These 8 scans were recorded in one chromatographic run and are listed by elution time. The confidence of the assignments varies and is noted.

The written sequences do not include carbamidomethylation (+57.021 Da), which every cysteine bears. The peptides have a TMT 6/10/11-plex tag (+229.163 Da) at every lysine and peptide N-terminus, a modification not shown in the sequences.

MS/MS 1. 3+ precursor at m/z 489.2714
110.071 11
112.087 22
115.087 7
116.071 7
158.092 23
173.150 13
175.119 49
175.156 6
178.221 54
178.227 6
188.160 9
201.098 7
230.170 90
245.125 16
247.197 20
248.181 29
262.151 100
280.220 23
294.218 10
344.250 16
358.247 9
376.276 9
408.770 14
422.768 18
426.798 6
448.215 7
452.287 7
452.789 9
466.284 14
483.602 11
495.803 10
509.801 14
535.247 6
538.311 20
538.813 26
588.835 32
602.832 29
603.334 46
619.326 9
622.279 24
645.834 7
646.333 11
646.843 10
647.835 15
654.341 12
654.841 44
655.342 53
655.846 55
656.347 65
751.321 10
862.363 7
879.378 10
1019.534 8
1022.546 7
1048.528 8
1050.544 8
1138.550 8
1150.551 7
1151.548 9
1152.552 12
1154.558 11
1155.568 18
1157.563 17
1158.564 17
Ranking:
1) KQESSGESR (99%)
Modified residues: only the fixed ones
Matched intensity: 39%
Peak assignments: {"112.087": "imm. R-NH3", "158.092": "y1-NH3+", "175.119": "y1+", "230.170": "tag ion", "245.125": "y2-NH3+", "262.151": "y2+", "294.218": "b1++", "358.247": "b2++", "422.768": "b3++", "448.215": "y4+", "466.284": "b4++", "509.801": "b5++", "535.247": "y5+", "538.311": "b6++", "538.813": "b6++ M+1", "602.832": "b7++", "622.279": "y6+", "751.321": "y7+", "879.378": "y8+"}

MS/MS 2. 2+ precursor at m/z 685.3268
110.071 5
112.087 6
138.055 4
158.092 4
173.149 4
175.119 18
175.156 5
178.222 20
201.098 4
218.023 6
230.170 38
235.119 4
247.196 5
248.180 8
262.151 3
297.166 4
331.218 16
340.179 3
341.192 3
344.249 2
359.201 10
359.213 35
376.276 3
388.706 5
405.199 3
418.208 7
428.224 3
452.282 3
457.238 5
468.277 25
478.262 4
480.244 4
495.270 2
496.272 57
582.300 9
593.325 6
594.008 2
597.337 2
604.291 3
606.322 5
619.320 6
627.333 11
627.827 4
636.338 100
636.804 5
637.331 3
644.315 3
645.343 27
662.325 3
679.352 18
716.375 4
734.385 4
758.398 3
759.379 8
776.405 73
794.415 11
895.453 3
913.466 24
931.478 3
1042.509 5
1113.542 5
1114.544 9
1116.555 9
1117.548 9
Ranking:
1) EHPPPGS(+79.97)PSR (95%)
2) EHPPPGSPS(+79.97)R (5%)
The doubt is over which residue is modified.
Modified residues: phosphorylation on S7
Matched intensity: 67%
Peak assignments, assuming the first: {"110.071": "imm. H", "112.087": "imm. R-NH3", "158.092": "y1-NH3+", "175.119": "y1+", "230.170": "tag ion", "235.119": "int. HP", "262.151": "y2+", "331.218": "a1+", "340.179": "y7-H3PO4++", "341.192": "y3-H2O+", "359.201": "y3+", "359.213": "b1+", "388.706": "y8-H3PO4++", "428.224": "y4-H3PO4+", "457.238": "b7-H3PO4++", "468.277": "a2+", "478.262": "b2-H2O+", "496.272": "b2+", "582.300": "y6-H3PO4+", "593.325": "b3+", "636.338": "parent-H3PO4++", "679.352": "y7-H3PO4+", "776.405": "y8-H3PO4+", "913.466": "b7-H3PO4+"}

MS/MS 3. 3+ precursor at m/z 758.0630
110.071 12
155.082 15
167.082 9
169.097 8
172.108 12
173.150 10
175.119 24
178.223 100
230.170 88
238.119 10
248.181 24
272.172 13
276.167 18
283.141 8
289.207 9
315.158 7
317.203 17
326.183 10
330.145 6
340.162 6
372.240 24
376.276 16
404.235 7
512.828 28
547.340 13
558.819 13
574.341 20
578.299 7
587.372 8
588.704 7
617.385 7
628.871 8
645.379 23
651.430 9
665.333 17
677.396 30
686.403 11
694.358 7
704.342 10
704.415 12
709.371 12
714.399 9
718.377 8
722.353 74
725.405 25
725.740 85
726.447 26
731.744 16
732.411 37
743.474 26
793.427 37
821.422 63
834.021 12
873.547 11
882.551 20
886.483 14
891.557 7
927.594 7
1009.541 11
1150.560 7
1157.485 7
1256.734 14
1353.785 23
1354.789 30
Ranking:
1) SSSSSGVPYS(+79.97)PAIPNKR (99%)
Modified residues: phosphorylation on S10
Matched intensity: 49%
Peak assignments: {"175.119": "y1+", "230.170": "tag ion", "289.207": "a1+", "317.203": "b1+", "372.240": "y4++", "404.235": "b2+", "512.828": "y7++", "547.340": "y8-H3PO4++", "578.299": "b4+", "628.871": "y9-H3PO4++", "665.333": "b5+", "677.396": "y10-H3PO4++", "694.358": "a6+", "704.342": "b6-H2O+", "722.353": "b6+", "725.405": "parent-H3PO4+++", "726.447": "y4-NH3+", "743.474": "y4+", "793.427": "a7+", "821.422": "b7+", "927.594": "y6+", "1150.560": "b10-H3PO4+", "1256.734": "y9-H3PO4+", "1353.785": "y10-H3PO4+", "1354.789": "y10-H3PO4+ M+1"}

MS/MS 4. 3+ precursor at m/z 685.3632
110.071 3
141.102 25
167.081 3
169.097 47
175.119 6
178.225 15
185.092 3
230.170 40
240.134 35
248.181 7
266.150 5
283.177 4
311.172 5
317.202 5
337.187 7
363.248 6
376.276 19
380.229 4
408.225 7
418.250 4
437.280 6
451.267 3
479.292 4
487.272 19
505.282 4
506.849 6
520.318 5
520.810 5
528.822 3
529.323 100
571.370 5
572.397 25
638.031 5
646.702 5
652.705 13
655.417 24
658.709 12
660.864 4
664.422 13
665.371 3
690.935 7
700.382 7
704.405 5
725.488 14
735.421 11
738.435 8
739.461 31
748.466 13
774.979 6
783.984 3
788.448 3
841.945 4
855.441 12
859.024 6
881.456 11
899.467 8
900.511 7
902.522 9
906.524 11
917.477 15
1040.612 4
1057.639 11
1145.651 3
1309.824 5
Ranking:
1) STS(+79.97)PVTDPSMPIRK (85%)
Modified residues: phosphorylation on S3
Matched intensity: 37%
Peak assignments: {"230.170": "tag ion", "317.202": "b1+", "363.248": "y4-NH3++", "376.276": "y1+", "418.250": "b2+", "437.280": "y5++", "487.272": "b3-H3PO4+", "520.318": "y7-H2O++", "520.810": "y7-NH3++", "529.323": "y7++", "652.705": "parent-H3PO4+++", "725.488": "y4-NH3+", "735.421": "y11++", "899.467": "b7-H3PO4+", "1040.612": "y7-NH3+", "1057.639": "y7+"}

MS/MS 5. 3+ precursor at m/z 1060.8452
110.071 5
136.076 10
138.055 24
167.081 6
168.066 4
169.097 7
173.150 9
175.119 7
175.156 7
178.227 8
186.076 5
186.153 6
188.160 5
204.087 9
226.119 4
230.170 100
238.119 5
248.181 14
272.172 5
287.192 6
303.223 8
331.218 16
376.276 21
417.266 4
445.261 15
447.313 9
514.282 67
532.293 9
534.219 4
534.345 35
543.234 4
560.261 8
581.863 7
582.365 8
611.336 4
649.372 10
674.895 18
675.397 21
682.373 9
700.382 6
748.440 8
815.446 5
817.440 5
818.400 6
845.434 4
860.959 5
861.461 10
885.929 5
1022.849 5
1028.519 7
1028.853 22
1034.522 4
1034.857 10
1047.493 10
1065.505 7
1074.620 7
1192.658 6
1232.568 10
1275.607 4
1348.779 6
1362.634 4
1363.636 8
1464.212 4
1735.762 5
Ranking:
1) TNSPAYSDIS(+79.97)DAGEDGEGKVDSAK (65%)
2) TNSPAYS(+79.97)DISDAGEDGEGKVDSAK (20%)
3) TNS(+79.97)PAYSDISDAGEDGEGKVDSAK (10%)
The doubt is over which residue is modified.
Peak assignments, assuming the first: {"136.076": "imm. Y", "169.097": "int. PA", "230.170": "tag ion", "303.223": "a1+", "331.218": "b1+", "376.276": "y1+", "417.266": "a2+", "445.261": "b2+", "447.313": "y2+", "514.282": "b3-H2O+", "532.293": "b3+", "534.219": "int. PAYSD", "534.345": "y3+", "581.863": "y7++", "582.365": "y7++ M+1", "611.336": "b4-H2O+", "649.372": "y4+", "674.895": "y9++", "675.397": "y9++ M+1", "682.373": "b5-H2O+", "700.382": "b5+", "748.440": "y5+", "845.434": "b6-H2O+", "860.959": "y13++", "861.461": "y13++ M+1", "1047.493": "b8-H2O+", "1065.505": "b8+", "1232.568": "y19-NH3++", "1348.779": "y9+", "1362.634": "b11-H3PO4+"}

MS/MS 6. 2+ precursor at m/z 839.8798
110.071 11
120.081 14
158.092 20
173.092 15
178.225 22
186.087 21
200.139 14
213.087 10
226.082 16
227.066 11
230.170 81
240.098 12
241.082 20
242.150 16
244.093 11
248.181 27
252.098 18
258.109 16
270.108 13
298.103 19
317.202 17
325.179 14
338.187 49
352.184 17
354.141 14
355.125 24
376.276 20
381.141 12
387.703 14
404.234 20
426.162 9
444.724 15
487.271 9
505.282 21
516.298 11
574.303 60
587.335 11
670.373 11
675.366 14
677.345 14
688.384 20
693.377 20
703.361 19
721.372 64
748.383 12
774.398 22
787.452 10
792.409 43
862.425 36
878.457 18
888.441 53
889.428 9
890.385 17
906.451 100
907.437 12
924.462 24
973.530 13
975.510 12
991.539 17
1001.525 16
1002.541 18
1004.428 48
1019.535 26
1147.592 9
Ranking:
1) SSTS(+79.97)FANIQENAT (98%)
Modified residues: phosphorylation on S4
Matched intensity: 39%
Peak assignments: {"120.081": "imm. F", "173.092": "y2-H2O+", "230.170": "tag ion", "317.202": "b1+", "404.234": "b2+", "487.271": "b3-H2O+", "505.282": "b3+", "574.303": "b4-H3PO4+", "721.372": "b5-H3PO4+", "792.409": "b6-H3PO4+", "890.385": "b6+", "906.451": "b7-H3PO4+", "1004.428": "b7+", "1019.535": "b8-H3PO4+", "1147.592": "b9-H3PO4+"}

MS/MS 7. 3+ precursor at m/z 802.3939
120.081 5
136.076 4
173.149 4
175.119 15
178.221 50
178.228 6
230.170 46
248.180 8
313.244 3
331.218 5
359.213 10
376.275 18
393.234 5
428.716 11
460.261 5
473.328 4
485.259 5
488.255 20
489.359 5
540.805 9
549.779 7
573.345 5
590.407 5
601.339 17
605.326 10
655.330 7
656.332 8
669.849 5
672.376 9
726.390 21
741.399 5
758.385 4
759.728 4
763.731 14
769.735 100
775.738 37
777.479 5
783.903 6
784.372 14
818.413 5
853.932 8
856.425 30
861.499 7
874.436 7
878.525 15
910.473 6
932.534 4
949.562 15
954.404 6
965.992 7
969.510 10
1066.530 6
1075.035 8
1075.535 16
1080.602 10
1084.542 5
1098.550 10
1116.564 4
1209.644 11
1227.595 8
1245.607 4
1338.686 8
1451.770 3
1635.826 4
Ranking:
1) EELAS(+79.97)DLEEMATSSAKR (99%)
Modified residues: phosphorylation on S5
Matched intensity: 62%
Peak assignments: {"175.119": "y1+", "230.170": "tag ion", "331.218": "a1+", "359.213": "b1+", "460.261": "a2+", "488.255": "b2+", "540.805": "y8++", "573.345": "a3+", "601.339": "b3+", "605.326": "y9++", "669.849": "y10++", "672.376": "b4+", "726.390": "y11++", "741.399": "b5-H3PO4+", "769.735": "parent-H3PO4+++", "777.479": "y5+", "783.903": "y12++", "818.413": "y13-H3PO4++", "853.932": "y14-H3PO4++", "856.425": "b6-H3PO4+", "861.499": "y6-NH3+", "878.525": "y6+", "910.473": "y15-H3PO4++", "932.534": "y7-NH3+", "949.562": "y7+", "954.404": "b6+", "969.510": "b7-H3PO4+", "1080.602": "y8+", "1098.550": "b8-H3PO4+", "1209.644": "y9+", "1227.595": "b9-H3PO4+", "1338.686": "y10+", "1451.770": "y11+", "1635.826": "y13-H3PO4+"}

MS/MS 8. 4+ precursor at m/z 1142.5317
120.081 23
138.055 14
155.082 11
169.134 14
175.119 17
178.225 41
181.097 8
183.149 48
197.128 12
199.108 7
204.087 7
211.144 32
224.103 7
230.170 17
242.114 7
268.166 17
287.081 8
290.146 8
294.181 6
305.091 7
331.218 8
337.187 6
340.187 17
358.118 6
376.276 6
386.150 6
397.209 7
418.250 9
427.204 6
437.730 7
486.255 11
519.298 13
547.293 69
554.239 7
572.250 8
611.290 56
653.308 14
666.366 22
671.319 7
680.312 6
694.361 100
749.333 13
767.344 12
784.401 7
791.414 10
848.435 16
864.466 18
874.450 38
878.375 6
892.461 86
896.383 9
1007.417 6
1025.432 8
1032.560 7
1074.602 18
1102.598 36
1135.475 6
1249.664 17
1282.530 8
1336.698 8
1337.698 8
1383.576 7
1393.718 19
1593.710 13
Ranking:
1) TSEFPTPLFSGPLEPVACGSVISEGSPLTEQEESS(+79.97)PSHDR (95%)
Modified residues: phosphorylation on S35
Matched intensity: 82%
Peak assignments: {"120.081": "imm. F", "155.082": "int. GP", "169.134": "int. PV-CO", "175.119": "y1+", "181.097": "int. PT-H2O", "183.149": "int. PL-CO", "197.128": "int. PV", "199.108": "int. PT", "211.144": "int. PL", "224.103": "int. SGP-H2O", "230.170": "tag ion", "242.114": "int. SGP", "268.166": "int. GPL", "287.081": "int. CGS-H2O", "290.146": "y2+", "305.091": "int. CGS", "331.218": "b1+", "340.187": "int. PLE", "397.209": "int. GPLE", "418.250": "b2+", "427.204": "y3+", "519.298": "a3+", "547.293": "b3+", "572.250": "int. PVACGS", "611.290": "y5+", "666.366": "a4+", "680.312": "y6-H3PO4+", "694.361": "b4+", "767.344": "y7-H3PO4+", "791.414": "b5+", "864.466": "a6+", "874.450": "b6-H2O+", "892.461": "b6+", "896.383": "y8-H3PO4+", "1025.432": "y9-H3PO4+", "1074.602": "a8+", "1102.598": "b8+", "1249.664": "b9+", "1282.530": "y11-H3PO4+", "1336.698": "b10+", "1337.698": "b10+ M+1", "1383.576": "y12-H3PO4+", "1393.718": "b11+", "1593.710": "y14-H3PO4+"}

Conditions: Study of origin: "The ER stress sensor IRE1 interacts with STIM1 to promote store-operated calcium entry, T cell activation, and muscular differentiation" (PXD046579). organism=Mus musculus. Phosphoproteomic comparison of IRE1 knockout mouse embryonic fibroblasts with knockout cells re-expressing HA-tagged IRE1, grown in 25 mM glucose medium. Biological replicates of both genotypes were TMT-labelled, pooled and analysed in a single multiplexed run after phosphopeptide enrichment. Sample details: strain: mouse embryonic fibroblasts; material: cells; medium: 25 mM glucose medium; extract: Fe-NTA phosphopeptide enrichment; mixed genotypes: IRE1 knockout and IRE1 knockout with IRE1-HA re-expression. The proteins underwent trypsin digestion. Fragmentation: HCD; instrument: Orbitrap Fusion Lumos.